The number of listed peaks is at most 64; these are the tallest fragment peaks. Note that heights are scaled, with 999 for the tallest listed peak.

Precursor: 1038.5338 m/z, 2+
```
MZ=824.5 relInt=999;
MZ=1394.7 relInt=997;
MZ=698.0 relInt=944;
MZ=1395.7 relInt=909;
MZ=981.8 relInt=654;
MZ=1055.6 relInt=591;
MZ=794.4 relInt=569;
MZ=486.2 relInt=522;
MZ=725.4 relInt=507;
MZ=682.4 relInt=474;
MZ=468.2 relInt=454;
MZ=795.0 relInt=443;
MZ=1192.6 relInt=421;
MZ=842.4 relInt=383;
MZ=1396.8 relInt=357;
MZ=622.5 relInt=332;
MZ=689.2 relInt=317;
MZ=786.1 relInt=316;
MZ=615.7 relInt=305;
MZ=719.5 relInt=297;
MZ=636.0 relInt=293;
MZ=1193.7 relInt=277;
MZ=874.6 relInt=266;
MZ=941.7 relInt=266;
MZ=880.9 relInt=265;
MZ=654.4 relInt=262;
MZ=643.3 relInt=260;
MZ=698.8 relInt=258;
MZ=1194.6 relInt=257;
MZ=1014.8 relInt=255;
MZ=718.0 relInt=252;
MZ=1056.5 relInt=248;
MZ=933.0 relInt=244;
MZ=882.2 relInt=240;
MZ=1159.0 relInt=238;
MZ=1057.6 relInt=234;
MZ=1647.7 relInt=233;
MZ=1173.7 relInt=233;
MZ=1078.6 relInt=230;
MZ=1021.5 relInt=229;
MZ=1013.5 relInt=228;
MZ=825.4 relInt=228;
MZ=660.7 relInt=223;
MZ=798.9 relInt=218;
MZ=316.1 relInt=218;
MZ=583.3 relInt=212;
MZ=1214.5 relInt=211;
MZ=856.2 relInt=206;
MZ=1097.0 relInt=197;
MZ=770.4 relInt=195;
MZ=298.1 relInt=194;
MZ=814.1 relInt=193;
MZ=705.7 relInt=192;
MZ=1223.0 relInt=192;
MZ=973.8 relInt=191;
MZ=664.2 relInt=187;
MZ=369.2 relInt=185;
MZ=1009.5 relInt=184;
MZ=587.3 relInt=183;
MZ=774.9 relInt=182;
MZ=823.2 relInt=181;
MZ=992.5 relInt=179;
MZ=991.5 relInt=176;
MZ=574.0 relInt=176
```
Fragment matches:
| m/z | ion |
|---|---|
| 298.1 | b3-H2O+ |
| 316.1 | b3+ |
| 468.2 | b5-H2O+ or y4-H2O+ |
| 486.2 | y4+ or b5+ |
| 583.3 | b6+ |
| 654.4 | y6+ |
| 682.4 | b7+ |
| 698.0 | y14++ |
| 725.4 | y7+ |
| 824.5 | y17++ |
| 1021.5 | b10+ |
| 1055.6 | y11+ |
| 1056.5 | y11+ iso1 |
| 1078.6 | b11+ |
| 1394.7 | y14+ |
| 1395.7 | y14+ iso1 |
Proposed sequence: DVTLGPVPEIGGSEAPAPQNK (near certain, 99%)
PTMs: none
Calculated monoisotopic mass: 2075.0535 Da
Precursor mass error: -0.2 ppm
Share of listed intensity explained: 39%
Backbone bonds with an ion: 8 of 20
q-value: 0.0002
Source protein: Probable rRNA-processing protein EBP2 (EBNA1BP2, Q99848)
Residues: 71-91
Organism: Homo sapiens
Neutral mass: 2075.053 Da
Cleavage: one end was not made by the enzyme
Residues the ladder does not order: D1-T3, G5-P6, P8-I10, G12-E14, P16-K21

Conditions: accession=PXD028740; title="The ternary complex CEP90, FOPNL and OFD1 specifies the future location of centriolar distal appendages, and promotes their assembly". Material from Homo sapiens was analysed. Experimental condition: strain: HEK293 Flp-In T-REx; material: centrosome-nucleus complexes; extract: streptavidin pull-down (BioID). Proteins were digested with trypsin. Data were collected with CID fragmentation on Orbitrap Fusion. MS2 resolution: low (0.5 m/z tolerance).